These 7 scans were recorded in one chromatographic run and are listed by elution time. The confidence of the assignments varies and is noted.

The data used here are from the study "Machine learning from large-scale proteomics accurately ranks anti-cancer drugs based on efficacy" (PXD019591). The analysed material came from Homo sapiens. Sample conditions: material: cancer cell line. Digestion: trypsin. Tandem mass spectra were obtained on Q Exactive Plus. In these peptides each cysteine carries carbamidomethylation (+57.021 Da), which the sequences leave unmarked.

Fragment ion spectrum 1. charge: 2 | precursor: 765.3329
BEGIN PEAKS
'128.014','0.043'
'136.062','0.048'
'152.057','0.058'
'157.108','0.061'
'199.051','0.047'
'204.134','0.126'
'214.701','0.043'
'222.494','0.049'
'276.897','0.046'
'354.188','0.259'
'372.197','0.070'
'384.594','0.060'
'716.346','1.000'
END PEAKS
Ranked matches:
1. GRAS[Phospho]PGGVSTSSSDGK (unlikely)
2. GRASPGGVSTSSS[Phospho]DGK (unlikely)
3. GRASPGGVSTSS[Phospho]SDGK (unlikely)
4. GRASPGGVSTS[Phospho]SSDGK (unlikely)
Localization is not certain.
Ion assignments (top candidate):
BEGIN PEAKS
'128.014','0.043' <unknown>
'136.062','0.048' <unknown>
'152.057','0.058' <unknown>
'157.108','0.061' <unknown>
'199.051','0.047' <unknown>
'204.134','0.126' <y2>
'214.701','0.043' <unknown>
'222.494','0.049' <unknown>
'276.897','0.046' <unknown>
'354.188','0.259' <b4-H3PO4>
'372.197','0.070' <unknown>
'384.594','0.060' <unknown>
'716.346','1.000' <parent-H3PO4(2+)>
END PEAKS

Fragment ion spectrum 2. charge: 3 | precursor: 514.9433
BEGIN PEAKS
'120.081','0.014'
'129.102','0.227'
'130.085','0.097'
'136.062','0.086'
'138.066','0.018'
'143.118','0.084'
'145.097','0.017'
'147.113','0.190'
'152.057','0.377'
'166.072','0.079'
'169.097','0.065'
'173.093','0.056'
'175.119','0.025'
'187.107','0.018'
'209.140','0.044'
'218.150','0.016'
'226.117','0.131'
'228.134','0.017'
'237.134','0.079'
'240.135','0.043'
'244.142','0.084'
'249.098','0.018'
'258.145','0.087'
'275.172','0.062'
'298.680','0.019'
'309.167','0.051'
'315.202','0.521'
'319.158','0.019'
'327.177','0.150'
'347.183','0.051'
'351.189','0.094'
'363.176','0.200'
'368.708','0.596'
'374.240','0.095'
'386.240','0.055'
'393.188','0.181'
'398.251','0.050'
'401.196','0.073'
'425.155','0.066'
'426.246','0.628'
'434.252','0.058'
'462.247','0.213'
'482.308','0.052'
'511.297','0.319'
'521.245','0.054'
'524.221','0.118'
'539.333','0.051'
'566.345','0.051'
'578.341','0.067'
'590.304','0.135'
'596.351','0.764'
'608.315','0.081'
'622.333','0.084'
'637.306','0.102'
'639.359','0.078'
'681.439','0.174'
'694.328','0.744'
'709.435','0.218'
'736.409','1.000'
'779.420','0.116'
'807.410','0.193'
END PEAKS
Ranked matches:
1. RST[Phospho]VLGLPQHVQK (likely)
2. RS[Phospho]TVLGLPQHVQK (unlikely)
Localization is not certain.
Ion assignments (top candidate):
BEGIN PEAKS
'120.081','0.014' <unknown>
'129.102','0.227' <y1-H2O>
'130.085','0.097' <y1-NH3>
'136.062','0.086' <unknown>
'138.066','0.018' <unknown>
'143.118','0.084' <unknown>
'145.097','0.017' <unknown>
'147.113','0.190' <y1>
'152.057','0.377' <unknown>
'166.072','0.079' <unknown>
'169.097','0.065' <unknown>
'173.093','0.056' <unknown>
'175.119','0.025' <unknown>
'187.107','0.018' <unknown>
'209.140','0.044' <int(HV-CO)>
'218.150','0.016' <unknown>
'226.117','0.131' <int(PQ)>
'228.134','0.017' <int(VQ)>
'237.134','0.079' <int(HV)>
'240.135','0.043' <unknown>
'244.142','0.084' <b2>
'249.098','0.018' <unknown>
'258.145','0.087' <y2-NH3>
'275.172','0.062' <y2>
'298.680','0.019' <b6-H3PO4(2+)>
'309.167','0.051' <unknown>
'315.202','0.521' <unknown>
'319.158','0.019' <b5(2+)>
'327.177','0.150' <b3-H3PO4>
'347.183','0.051' <unknown>
'351.189','0.094' <unknown>
'363.176','0.200' <int(PQH)>
'368.708','0.596' <y6(2+)>
'374.240','0.095' <y3>
'386.240','0.055' <unknown>
'393.188','0.181' <unknown>
'398.251','0.050' <unknown>
'401.196','0.073' <unknown>
'425.155','0.066' <b3>
'426.246','0.628' <b4-H3PO4>
'434.252','0.058' <unknown>
'462.247','0.213' <int(PQHV)>
'482.308','0.052' <unknown>
'511.297','0.319' <y4>
'521.245','0.054' <unknown>
'524.221','0.118' <b4>
'539.333','0.051' <b5-H3PO4>
'566.345','0.051' <unknown>
'578.341','0.067' <unknown>
'590.304','0.135' <int(PQHVQ)>
'596.351','0.764' <b6-H3PO4>
'608.315','0.081' <unknown>
'622.333','0.084' <y5-NH3>
'637.306','0.102' <b5>
'639.359','0.078' <y5>
'681.439','0.174' <unknown>
'694.328','0.744' <b6>
'709.435','0.218' <b7-H3PO4>
'736.409','1.000' <y6>
'779.420','0.116' <a7>
'807.410','0.193' <b7>
END PEAKS

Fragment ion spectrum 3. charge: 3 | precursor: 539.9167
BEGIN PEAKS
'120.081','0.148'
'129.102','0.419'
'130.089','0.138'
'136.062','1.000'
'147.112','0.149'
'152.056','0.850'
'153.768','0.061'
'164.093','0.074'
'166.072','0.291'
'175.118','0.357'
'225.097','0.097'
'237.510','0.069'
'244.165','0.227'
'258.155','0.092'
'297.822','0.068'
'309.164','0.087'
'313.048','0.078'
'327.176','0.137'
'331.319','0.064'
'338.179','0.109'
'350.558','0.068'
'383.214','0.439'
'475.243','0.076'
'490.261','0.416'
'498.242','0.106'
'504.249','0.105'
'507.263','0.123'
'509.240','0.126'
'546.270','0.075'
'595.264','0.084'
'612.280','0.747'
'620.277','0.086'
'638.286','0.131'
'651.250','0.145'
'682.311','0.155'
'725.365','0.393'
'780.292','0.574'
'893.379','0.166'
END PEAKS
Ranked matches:
1. RTS[Phospho]PEELLNDHAR (probable)
Ion assignments:
BEGIN PEAKS
'120.081','0.148' <unknown>
'129.102','0.419' <unknown>
'130.089','0.138' <unknown>
'136.062','1.000' <unknown>
'147.112','0.149' <unknown>
'152.056','0.850' <unknown>
'153.768','0.061' <unknown>
'164.093','0.074' <b3-H3PO4(2+)>
'166.072','0.291' <unknown>
'175.118','0.357' <y1>
'225.097','0.097' <unknown>
'237.510','0.069' <unknown>
'244.165','0.227' <unknown>
'258.155','0.092' <b2>
'297.822','0.068' <unknown>
'309.164','0.087' <unknown>
'313.048','0.078' <unknown>
'327.176','0.137' <b3-H3PO4>
'331.319','0.064' <unknown>
'338.179','0.109' <unknown>
'350.558','0.068' <unknown>
'383.214','0.439' <y3>
'475.243','0.076' <y8-H2O(2+)>
'490.261','0.416' <unknown>
'498.242','0.106' <y4>
'504.249','0.105' <unknown>
'507.263','0.123' <parent-H3PO4(3+)>
'509.240','0.126' <unknown>
'546.270','0.075' <unknown>
'595.264','0.084' <y5-NH3>
'612.280','0.747' <y5>
'620.277','0.086' <unknown>
'638.286','0.131' <unknown>
'651.250','0.145' <b5>
'682.311','0.155' <b6-H3PO4>
'725.365','0.393' <y6>
'780.292','0.574' <b6>
'893.379','0.166' <b7>
END PEAKS

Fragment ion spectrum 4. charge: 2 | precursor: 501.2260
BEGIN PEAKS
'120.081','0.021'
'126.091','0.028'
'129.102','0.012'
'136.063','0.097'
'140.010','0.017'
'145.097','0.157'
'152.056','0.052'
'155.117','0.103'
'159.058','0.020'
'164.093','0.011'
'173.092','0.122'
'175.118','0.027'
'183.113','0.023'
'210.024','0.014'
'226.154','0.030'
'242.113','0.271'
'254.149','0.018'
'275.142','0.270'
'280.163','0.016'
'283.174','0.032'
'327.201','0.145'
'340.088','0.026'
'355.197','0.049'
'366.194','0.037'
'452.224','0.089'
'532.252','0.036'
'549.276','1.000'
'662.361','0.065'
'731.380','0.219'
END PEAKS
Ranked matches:
1. TAS[Phospho]LPGYGR (confident)
Ion assignments:
BEGIN PEAKS
'120.081','0.021' <unknown>
'126.091','0.028' <unknown>
'129.102','0.012' <unknown>
'136.063','0.097' <unknown>
'140.010','0.017' <unknown>
'145.097','0.157' <a2>
'152.056','0.052' <unknown>
'155.117','0.103' <unknown>
'159.058','0.020' <unknown>
'164.093','0.011' <unknown>
'173.092','0.122' <b2>
'175.118','0.027' <y1>
'183.113','0.023' <unknown>
'210.024','0.014' <unknown>
'226.154','0.030' <unknown>
'242.113','0.271' <b3-H3PO4>
'254.149','0.018' <unknown>
'275.142','0.270' <y5(2+)>
'280.163','0.016' <unknown>
'283.174','0.032' <unknown>
'327.201','0.145' <unknown>
'340.088','0.026' <b3>
'355.197','0.049' <b4-H3PO4>
'366.194','0.037' <y7-H3PO4(2+)>
'452.224','0.089' <y4>
'532.252','0.036' <y5-NH3>
'549.276','1.000' <y5>
'662.361','0.065' <y6>
'731.380','0.219' <y7-H3PO4>
END PEAKS

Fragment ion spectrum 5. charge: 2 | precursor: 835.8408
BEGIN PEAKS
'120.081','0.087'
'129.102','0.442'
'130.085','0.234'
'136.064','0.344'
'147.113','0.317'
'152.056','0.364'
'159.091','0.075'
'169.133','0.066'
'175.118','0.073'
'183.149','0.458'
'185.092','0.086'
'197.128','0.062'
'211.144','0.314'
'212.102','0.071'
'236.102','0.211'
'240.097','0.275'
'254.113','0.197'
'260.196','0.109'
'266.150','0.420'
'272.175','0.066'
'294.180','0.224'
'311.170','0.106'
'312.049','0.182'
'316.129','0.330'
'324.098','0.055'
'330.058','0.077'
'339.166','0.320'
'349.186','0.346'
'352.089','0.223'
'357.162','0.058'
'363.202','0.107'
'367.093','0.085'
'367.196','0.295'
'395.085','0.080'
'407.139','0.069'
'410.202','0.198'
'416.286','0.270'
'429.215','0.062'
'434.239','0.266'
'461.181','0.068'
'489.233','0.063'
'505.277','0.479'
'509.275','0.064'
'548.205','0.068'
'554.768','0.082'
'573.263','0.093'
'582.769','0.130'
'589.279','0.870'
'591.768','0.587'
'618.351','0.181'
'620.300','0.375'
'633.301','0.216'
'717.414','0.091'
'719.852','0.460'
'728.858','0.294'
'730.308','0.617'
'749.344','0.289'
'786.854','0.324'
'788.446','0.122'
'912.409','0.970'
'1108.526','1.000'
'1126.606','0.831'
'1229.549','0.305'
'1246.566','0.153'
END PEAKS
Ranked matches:
1. LPSS[Phospho]PVYEDAAS[Phospho]FK (likely)
2. LPS[Phospho]SPVYEDAAS[Phospho]FK (unlikely)
Localization is not certain.
Ion assignments (top candidate):
BEGIN PEAKS
'120.081','0.087' <F immonium>
'129.102','0.442' <y1-H2O>
'130.085','0.234' <y1-NH3>
'136.064','0.344' <unknown>
'147.113','0.317' <y1>
'152.056','0.364' <unknown>
'159.091','0.075' <unknown>
'169.133','0.066' <unknown>
'175.118','0.073' <unknown>
'183.149','0.458' <a2>
'185.092','0.086' <unknown>
'197.128','0.062' <unknown>
'211.144','0.314' <b2>
'212.102','0.071' <unknown>
'236.102','0.211' <unknown>
'240.097','0.275' <unknown>
'254.113','0.197' <unknown>
'260.196','0.109' <unknown>
'266.150','0.420' <unknown>
'272.175','0.066' <unknown>
'294.180','0.224' <y2>
'311.170','0.106' <unknown>
'312.049','0.182' <unknown>
'316.129','0.330' <unknown>
'324.098','0.055' <unknown>
'330.058','0.077' <unknown>
'339.166','0.320' <unknown>
'349.186','0.346' <unknown>
'352.089','0.223' <int(PSS[Phospho])>
'357.162','0.058' <unknown>
'363.202','0.107' <y3-H3PO4>
'367.093','0.085' <unknown>
'367.196','0.295' <b4-H3PO4>
'395.085','0.080' <unknown>
'407.139','0.069' <unknown>
'410.202','0.198' <unknown>
'416.286','0.270' <unknown>
'429.215','0.062' <unknown>
'434.239','0.266' <y4-H3PO4>
'461.181','0.068' <y3>
'489.233','0.063' <int(PVYE)>
'505.277','0.479' <y5-H3PO4>
'509.275','0.064' <unknown>
'548.205','0.068' <unknown>
'554.768','0.082' <y10-H3PO4(2+)>
'573.263','0.093' <unknown>
'582.769','0.130' <unknown>
'589.279','0.870' <unknown>
'591.768','0.587' <unknown>
'618.351','0.181' <unknown>
'620.300','0.375' <y6-H3PO4>
'633.301','0.216' <unknown>
'717.414','0.091' <unknown>
'719.852','0.460' <unknown>
'728.858','0.294' <unknown>
'730.308','0.617' <y13-H3PO4(2+)>
'749.344','0.289' <y7-H3PO4>
'786.854','0.324' <parent-H3PO4(2+)>
'788.446','0.122' <unknown>
'912.409','0.970' <y8-H3PO4>
'1108.526','1.000' <y10-H3PO4>
'1126.606','0.831' <unknown>
'1229.549','0.305' <unknown>
'1246.566','0.153' <unknown>
END PEAKS

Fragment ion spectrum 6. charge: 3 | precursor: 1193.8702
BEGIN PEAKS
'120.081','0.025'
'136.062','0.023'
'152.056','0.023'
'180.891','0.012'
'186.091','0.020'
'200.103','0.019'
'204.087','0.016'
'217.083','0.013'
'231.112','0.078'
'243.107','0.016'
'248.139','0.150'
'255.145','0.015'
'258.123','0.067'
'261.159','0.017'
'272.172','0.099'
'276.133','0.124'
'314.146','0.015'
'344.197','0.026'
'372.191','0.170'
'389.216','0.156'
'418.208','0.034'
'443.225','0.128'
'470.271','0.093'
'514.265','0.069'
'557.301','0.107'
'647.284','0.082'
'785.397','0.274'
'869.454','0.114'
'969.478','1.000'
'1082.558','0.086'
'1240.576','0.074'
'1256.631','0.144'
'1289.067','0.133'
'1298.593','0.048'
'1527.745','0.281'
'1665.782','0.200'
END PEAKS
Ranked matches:
1. QFIAAQNLGPASGHGT[Phospho]PASS[Phospho]PSSSSLPSPMSPTPR (unlikely)
2. QFIAAQNLGPAS[Phospho]GHGTPASS[Phospho]PSSSSLPSPMSPTPR (unlikely)
3. QFIAAQNLGPASGHGTPAS[Phospho]S[Phospho]PSSSSLPSPMSPTPR (unlikely)
4. QFIAAQNLGPAS[Phospho]GHGT[Phospho]PASSPSSSSLPSPMSPTPR (unlikely)
Localization is not certain.
Ion assignments (top candidate):
BEGIN PEAKS
'120.081','0.025' <F immonium>
'136.062','0.023' <unknown>
'152.056','0.023' <unknown>
'180.891','0.012' <unknown>
'186.091','0.020' <unknown>
'200.103','0.019' <int(AQ)>
'204.087','0.016' <unknown>
'217.083','0.013' <unknown>
'231.112','0.078' <unknown>
'243.107','0.016' <int(QN)>
'248.139','0.150' <a2>
'255.145','0.015' <y2-NH3>
'258.123','0.067' <b2-H2O>
'261.159','0.017' <int(FI)>
'272.172','0.099' <y2>
'276.133','0.124' <b2>
'314.146','0.015' <int(AQN)>
'344.197','0.026' <unknown>
'372.191','0.170' <b3-NH3>
'389.216','0.156' <b3>
'418.208','0.034' <unknown>
'443.225','0.128' <b4-NH3>
'470.271','0.093' <y4>
'514.265','0.069' <b5-NH3>
'557.301','0.107' <y5>
'647.284','0.082' <unknown>
'785.397','0.274' <y7>
'869.454','0.114' <b8-NH3>
'969.478','1.000' <y9>
'1082.558','0.086' <y10>
'1240.576','0.074' <unknown>
'1256.631','0.144' <y12>
'1289.067','0.133' <unknown>
'1298.593','0.048' <y27-H3PO4(2+)>
'1527.745','0.281' <y15>
'1665.782','0.200' <unknown>
END PEAKS

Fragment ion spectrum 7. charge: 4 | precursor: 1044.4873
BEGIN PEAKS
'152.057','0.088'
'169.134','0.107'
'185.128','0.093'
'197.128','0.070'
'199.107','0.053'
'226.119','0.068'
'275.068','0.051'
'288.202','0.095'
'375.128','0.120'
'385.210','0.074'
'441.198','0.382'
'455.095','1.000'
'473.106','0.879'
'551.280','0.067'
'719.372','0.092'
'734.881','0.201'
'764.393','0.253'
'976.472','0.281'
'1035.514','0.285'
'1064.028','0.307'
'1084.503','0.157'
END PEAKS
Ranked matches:
1. LAEAPS[Phospho]PAPTPSPTPVEDLGPQTSTSPGRLS[Phospho]PDFAEELR (possible)
2. LAEAPSPAPTPSPT[Phospho]PVEDLGPQTSTSPGRLS[Phospho]PDFAEELR (unlikely)
3. LAEAPSPAPTPS[Phospho]PTPVEDLGPQTSTSPGRLS[Phospho]PDFAEELR (unlikely)
4. LAEAPSPAPT[Phospho]PSPTPVEDLGPQTSTSPGRLS[Phospho]PDFAEELR (unlikely)
Localization is not certain.
Ion assignments (top candidate):
BEGIN PEAKS
'152.057','0.088' <unknown>
'169.134','0.107' <int(PV-CO)>
'185.128','0.093' <b2>
'197.128','0.070' <int(PV)>
'199.107','0.053' <int(PT)>
'226.119','0.068' <int(PQ)>
'275.068','0.051' <unknown>
'288.202','0.095' <y2>
'375.128','0.120' <unknown>
'385.210','0.074' <b4>
'441.198','0.382' <int(PVED)>
'455.095','1.000' <unknown>
'473.106','0.879' <unknown>
'551.280','0.067' <b6-H3PO4>
'719.372','0.092' <b8-H3PO4>
'734.881','0.201' <y13-H3PO4(2+)>
'764.393','0.253' <y6>
'976.472','0.281' <y8>
'1035.514','0.285' <y19-H3PO4(2+)>
'1064.028','0.307' <y20-H3PO4(2+)>
'1084.503','0.157' <y19(2+)>
END PEAKS